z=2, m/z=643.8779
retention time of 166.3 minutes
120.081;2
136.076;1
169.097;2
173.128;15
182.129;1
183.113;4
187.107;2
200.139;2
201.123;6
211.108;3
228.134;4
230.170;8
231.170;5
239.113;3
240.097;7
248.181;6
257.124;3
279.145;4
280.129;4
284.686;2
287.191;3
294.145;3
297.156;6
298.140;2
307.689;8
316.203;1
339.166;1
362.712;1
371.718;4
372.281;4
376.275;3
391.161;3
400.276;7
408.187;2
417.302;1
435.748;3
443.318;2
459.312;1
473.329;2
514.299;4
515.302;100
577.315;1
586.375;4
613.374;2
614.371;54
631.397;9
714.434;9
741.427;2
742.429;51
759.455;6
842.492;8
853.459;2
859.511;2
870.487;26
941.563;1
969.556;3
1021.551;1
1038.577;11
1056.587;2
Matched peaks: y2 = 231.170 | b1 = 287.191 | b2 = 400.276 | b3 = 515.302 | b4 = 614.371 | b5 = 742.429 | b6 = 870.487 | b7 = 969.556 | b8 = 1056.587 | b6-NH3 = 853.459 | b8-H2O = 1038.577 | a2 = 372.281 | a4 = 586.375 | a5 = 714.434 | a6 = 842.492 | a7 = 941.563 | int(VS-H2O) = 169.097 | int(SL-CO) = 173.128 | int(SL-H2O) = 183.113 | int(VS) = 187.107 | int(VQ-CO) = 200.139 | int(SL) = 201.123 | int(VQ) = 228.134 | int(QQ) = 257.124 | cleaved tag = 230.170
Sequence: (tmt)-GIDVQQVSLV (confident, 99%)
Formula: C54[13C]4H100N13[15N]O18; Calculated monoisotopic mass: 1285.7445 Da; Bond coverage: 8 of 9; Observed mass: 1285.741 Da; Order not shown by the fragments: L9-V10

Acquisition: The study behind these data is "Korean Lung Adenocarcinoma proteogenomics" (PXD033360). The biological material was derived from Homo sapiens. Experimental condition: material: lung tissue; clinical group: never-smoker lung adenocarcinoma without EGFR or ALK alteration; extract: tryptic peptides, high-pH reversed-phase fraction, global proteome; fraction: 17. Digested with trypsin. How were the spectra acquired? On Q Exactive, using HCD.